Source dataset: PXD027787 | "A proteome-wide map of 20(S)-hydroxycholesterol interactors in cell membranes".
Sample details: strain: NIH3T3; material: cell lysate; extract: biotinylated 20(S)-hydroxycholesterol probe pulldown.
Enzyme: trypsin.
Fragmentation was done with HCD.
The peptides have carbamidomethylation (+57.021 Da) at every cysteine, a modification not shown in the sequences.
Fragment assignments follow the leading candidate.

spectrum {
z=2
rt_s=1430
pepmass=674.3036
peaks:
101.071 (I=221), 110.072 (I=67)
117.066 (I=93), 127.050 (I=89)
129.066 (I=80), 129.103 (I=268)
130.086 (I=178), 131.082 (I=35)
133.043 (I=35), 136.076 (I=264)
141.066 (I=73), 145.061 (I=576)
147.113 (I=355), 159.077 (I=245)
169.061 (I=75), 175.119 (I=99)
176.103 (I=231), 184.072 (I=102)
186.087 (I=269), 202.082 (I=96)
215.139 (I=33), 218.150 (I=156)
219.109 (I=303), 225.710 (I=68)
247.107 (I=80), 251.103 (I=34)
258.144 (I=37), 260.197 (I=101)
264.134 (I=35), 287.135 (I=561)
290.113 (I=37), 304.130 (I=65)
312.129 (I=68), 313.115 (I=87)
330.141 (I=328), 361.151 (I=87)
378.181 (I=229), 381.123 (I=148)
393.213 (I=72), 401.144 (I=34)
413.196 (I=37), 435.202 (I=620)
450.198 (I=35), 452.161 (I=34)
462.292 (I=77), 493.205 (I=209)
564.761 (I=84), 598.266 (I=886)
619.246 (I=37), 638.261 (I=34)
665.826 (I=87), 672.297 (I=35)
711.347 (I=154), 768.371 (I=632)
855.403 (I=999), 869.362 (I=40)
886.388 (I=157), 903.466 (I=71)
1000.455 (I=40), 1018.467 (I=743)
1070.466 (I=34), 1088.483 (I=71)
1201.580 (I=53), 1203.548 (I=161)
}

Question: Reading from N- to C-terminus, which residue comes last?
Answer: That is lysine (K).

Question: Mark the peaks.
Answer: 101.071 immonium Q | 117.066 a1+ | 129.103 y1-H2O+ | 130.086 y1-NH3+ | 133.043 immonium C(cam) | 136.076 immonium Y | 145.061 b1+ | 147.113 y1+ | 184.072 b2-H2O+ | 186.087 int(GQ) | 202.082 b2+ | 218.150 y2+ | 251.103 int(YS) | 258.144 int(SGI) | 312.129 b3-H2O+ | 313.115 b3-NH3+ | 330.141 b3+ | 361.151 y3-NH3+ | 378.181 y3+ | 381.123 int(YGC) | 435.202 y4+ | 452.161 int(YGCA) | 493.205 b4+ | 564.761 y10-H2O++ | 598.266 y5+ | 619.246 b6-H2O+ | 711.347 y6+ | 768.371 y7+ | 855.403 y8+ | 1000.455 y9-H2O+ | 1018.467 y9+ | 1203.548 y11+

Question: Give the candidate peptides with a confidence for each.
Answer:
#1 [+43.0058]-TGQYSGIYGCAK [0.85]
#2 anything else [0.15]

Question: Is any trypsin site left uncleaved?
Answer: Missed sites: 0.

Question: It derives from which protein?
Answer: Mitochondrial adenyl nucleotide antiporter SLC25A24 (Slc25a24, Q8BMD8), residues 319 to 330.

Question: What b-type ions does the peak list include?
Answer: b1, b2, b3 and b4.

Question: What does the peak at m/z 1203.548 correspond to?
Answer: The signal at m/z 1203.548 is annotated y11+: the last 11 residues (GQYSGIYGCAK), charge 1+.